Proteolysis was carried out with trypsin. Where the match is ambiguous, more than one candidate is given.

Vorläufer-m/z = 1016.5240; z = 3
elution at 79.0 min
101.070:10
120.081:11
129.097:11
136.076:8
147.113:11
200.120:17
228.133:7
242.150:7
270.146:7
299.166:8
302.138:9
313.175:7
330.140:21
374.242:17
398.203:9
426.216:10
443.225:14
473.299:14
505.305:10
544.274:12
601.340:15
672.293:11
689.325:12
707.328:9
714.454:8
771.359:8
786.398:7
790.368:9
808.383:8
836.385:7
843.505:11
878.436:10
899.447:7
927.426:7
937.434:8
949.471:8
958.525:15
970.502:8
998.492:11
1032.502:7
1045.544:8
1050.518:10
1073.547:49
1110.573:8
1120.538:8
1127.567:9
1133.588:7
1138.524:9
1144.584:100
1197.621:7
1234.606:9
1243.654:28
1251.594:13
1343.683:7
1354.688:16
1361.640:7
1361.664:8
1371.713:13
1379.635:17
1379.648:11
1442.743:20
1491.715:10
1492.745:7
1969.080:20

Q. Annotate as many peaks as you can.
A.
147.113,y1 +K
374.242,y3 +NI
714.454,y6 +LQV
843.505,y7 +E
958.525,y8 +D
1073.547,y9 +N[Deamidated]
1144.584,y10 +A
1243.654,y11 +V
1371.713,y12 +Q
1442.743,y13 +A
330.140,b4
443.225,b5 +L
544.274,b6 +T
707.328,b7 +Y
808.383,b8 +T
1251.594,b12
1379.648,b13 +Q
1492.745,b14 +L
1127.567,y10-NH3
1354.688,y12-NH3
689.325,b7-H2O
790.368,b8-H2O
1361.640,b13-H2O
228.133,internal QV
242.150,internal QL
101.070,imm Q
136.076,imm Y

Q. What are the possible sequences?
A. GSNALTYTSDQLQLLAQVAN[Deamidated]DELQVNIK, 0.99

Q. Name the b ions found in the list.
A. b4, b5, b6, b7, b8, b12, b13 and b14.

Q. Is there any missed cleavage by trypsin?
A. No missed sites.

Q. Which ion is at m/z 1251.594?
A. m/z 1251.594 = b12; the first 12 residues (GSNALTYTSDQL), charge 1+.

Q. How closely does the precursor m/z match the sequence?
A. The calculated m/z is 1016.5226, so the error is +1.4 ppm.